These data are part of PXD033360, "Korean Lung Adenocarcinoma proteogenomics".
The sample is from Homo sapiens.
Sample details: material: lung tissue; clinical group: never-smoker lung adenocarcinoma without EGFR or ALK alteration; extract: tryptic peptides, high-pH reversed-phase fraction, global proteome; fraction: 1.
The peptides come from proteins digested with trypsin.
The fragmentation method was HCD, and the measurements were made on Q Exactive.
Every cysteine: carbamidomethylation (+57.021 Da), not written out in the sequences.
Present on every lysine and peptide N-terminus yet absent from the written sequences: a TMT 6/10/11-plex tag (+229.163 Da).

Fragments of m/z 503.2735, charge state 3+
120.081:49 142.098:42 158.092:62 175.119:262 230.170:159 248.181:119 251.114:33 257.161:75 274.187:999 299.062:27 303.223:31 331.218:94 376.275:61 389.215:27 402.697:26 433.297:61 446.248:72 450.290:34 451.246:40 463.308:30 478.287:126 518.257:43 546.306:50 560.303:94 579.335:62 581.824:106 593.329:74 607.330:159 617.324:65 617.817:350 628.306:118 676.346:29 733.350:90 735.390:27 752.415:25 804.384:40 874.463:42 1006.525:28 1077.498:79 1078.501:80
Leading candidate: TFEQRVEDVR
Conf.: high, 99%
Modifications: only the fixed ones | Theoretical neutral mass: 1506.7993 Da | Error: -0.4 ppm | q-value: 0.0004
Ion assignments: 274.187 [y_2]; 617.817 [b_8++]; 175.119 [y_1]; 607.330 [b_3]; 230.170 [intact tag]; 478.287 [b_2]; 331.218 [b_1]; 560.303 [b_7++]; 257.161 [y_2-NH3]; 446.248 [b_5++]; 617.324 [y_5]; 158.092 [y_1-NH3]; 579.335 [a_3]; 120.081 [F immonium]; 518.257 [y_4]; 874.463 [b_5-NH3]; 451.246 [y_7++]; 450.290 [a_2]; 303.223 [a_1]; 735.390 [b_4]; 389.215 [y_3]